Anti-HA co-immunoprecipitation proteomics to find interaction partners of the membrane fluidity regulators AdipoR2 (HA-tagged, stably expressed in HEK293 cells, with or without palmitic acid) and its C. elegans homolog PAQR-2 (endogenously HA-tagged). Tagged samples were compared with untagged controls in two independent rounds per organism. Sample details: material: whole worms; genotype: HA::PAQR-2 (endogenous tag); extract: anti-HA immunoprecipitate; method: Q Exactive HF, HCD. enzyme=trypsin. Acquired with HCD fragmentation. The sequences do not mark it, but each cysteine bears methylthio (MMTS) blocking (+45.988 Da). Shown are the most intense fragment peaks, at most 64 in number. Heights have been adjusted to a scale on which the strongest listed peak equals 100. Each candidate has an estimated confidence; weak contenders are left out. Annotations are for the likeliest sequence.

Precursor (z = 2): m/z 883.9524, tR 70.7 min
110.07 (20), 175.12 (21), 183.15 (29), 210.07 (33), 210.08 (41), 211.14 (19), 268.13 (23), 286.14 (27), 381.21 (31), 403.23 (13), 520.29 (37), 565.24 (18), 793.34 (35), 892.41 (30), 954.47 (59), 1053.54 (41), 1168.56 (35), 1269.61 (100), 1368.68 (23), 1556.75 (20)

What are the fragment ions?
175.12 y1 | 520.29 y4 | 954.47 y8 | 1053.54 y9 | 1168.56 y10 | 1269.61 y11 | 1368.68 y12 | 1556.75 y14 | 211.14 b2 | 381.21 b4-H2O | 183.15 a2 | 268.13 int(PST-H2O) | 286.14 int(PST)

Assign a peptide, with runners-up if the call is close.
LPSTVTDVAFTDTMLR 99%

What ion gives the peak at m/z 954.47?
The annotation at m/z 954.47 is y8, which stands for the last 8 residues (AFTDTMLR), charge 1+.